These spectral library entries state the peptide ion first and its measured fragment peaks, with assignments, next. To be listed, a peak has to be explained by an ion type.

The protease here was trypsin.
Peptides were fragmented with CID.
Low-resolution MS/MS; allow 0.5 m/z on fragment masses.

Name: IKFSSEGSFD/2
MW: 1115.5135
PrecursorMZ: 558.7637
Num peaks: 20
242.15 19 b(2)
281.08 20 y(2)
368.21 9 y(3)
389.20 9 b(3)
425.12 12 y(4)
476.24 29 b(4)
477.36 8 b(4) isotope
549.58 80 p-H2O^2
641.28 24 y(6)
674.38 5 b(6)-H2O
692.30 34 b(6)
693.27 7 b(6) isotope
749.51 10 b(7)
836.43 40 b(8)
837.45 13 b(8) isotope
875.35 100 y(8)
876.37 20 y(8) isotope
983.52 20 b(9)
984.46 8 b(9) isotope
1003.53 16 y(9)
Chance of being right: 99%

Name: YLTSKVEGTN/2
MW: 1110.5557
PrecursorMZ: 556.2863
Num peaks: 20
249.08 13 a(2)
277.07 10 b(2)
291.18 4 y(3)
378.17 3 b(3)
420.14 2 y(4)
519.30 2 y(5)
547.29 100 p-H2O^2
647.31 2 y(6)
648.25 1 y(6) isotope
692.36 4 b(6)
693.35 1 b(6) isotope
734.44 8 y(7)
735.28 1 y(7) isotope
817.31 5 y(8)-H2O
821.39 8 b(7)
822.45 3 b(7) isotope
835.36 40 y(8)
836.44 10 y(8) isotope
979.51 7 b(9)
980.48 2 b(9) isotope
Chance of being right: 99%